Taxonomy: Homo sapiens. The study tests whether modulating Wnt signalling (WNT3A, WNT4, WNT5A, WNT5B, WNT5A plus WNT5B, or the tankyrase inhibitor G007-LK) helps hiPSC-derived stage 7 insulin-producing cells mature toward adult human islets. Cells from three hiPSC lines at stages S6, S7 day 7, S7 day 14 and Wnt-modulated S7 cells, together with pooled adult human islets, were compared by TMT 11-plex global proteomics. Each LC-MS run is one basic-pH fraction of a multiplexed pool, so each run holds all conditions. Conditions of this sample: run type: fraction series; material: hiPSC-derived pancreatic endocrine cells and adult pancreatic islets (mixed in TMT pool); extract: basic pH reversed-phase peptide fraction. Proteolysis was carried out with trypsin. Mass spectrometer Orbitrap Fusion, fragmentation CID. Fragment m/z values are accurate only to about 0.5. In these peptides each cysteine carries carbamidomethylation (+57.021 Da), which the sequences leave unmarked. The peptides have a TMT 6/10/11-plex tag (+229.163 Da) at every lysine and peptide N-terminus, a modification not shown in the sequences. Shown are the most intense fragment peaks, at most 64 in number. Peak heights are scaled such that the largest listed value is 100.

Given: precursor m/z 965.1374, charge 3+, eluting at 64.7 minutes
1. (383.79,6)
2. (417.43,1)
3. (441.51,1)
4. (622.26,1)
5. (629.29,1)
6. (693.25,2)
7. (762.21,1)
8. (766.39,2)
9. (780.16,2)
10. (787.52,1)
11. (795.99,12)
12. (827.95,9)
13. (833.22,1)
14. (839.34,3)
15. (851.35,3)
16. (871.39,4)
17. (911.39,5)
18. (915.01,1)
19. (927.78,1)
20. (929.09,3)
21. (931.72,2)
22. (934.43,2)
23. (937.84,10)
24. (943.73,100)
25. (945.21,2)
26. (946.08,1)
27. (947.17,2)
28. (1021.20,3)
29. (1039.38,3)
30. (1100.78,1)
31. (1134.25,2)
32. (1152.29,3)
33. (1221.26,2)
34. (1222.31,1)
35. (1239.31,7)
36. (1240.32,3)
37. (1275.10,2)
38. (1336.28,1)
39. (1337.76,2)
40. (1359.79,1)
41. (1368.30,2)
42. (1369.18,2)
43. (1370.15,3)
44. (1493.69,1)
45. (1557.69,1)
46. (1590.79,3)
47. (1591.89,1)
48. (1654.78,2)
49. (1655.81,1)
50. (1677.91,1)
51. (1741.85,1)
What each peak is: 383.79: y4^2; 622.26: b3; 693.25: b4; 766.39: y4; 795.99: y20^3 or b14-NH3^2; 827.95: y12^2; 851.35: b6; 871.39: y13^2; 1039.38: b8; 1557.69: y11; 1654.78: y12; 1655.81: y12+i
Putative peptide: DYNASASTISPPSSM(ox)EEDKFSR [0.99]
Theoretical neutral mass: 2892.3853 Da
Precursor mass error: +1.7 ppm
Bonds covered: 8 of 21
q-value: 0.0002
Source protein: Microtubule-associated protein 1B (MAP1B, P46821)
Position in protein: 1199-1220
Observed mass: 2892.390 Da